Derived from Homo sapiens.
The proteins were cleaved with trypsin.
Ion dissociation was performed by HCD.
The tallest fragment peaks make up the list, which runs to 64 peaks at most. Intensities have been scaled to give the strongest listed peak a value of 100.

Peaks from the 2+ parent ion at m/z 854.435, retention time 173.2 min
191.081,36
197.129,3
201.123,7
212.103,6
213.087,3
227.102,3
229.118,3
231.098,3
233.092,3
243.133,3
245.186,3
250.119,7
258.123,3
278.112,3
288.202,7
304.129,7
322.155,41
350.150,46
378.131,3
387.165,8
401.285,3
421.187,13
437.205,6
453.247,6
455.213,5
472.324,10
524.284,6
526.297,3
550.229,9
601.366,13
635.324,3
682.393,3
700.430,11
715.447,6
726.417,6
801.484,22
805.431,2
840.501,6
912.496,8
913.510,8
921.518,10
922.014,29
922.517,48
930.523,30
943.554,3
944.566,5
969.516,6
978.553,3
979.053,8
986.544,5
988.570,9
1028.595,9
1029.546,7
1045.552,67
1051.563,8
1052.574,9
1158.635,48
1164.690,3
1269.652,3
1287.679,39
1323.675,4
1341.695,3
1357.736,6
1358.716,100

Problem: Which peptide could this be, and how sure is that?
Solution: YWAQ(+0.98)LDETVEALLR (0.99)

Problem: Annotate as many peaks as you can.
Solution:
y12	1358.716
y9	1045.552
y10	1158.635
b2	350.150
a2	322.155
y11	1287.679
y8	930.523
y7	801.484
b3	421.187
y5	601.366
y6	700.430
y4	472.324
b4	550.229
WAQ(+0.98) internal	387.165
y2	288.202
TV internal	201.123
WA internal	258.123
ET internal	231.098
LD internal	229.118
Q(+0.98)L internal	243.133
y3	401.285
ET-18 internal	213.087
y12-17	1341.695

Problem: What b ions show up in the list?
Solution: b2, b3 and b4.

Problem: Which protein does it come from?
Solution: E3 ubiquitin-protein ligase BRE1B (RNF40, O75150), residues 97 to 110.

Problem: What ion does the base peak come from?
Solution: For m/z 1358.716, the assignment is y12: the last 12 residues (AQLDETVEALLR), charge 1+.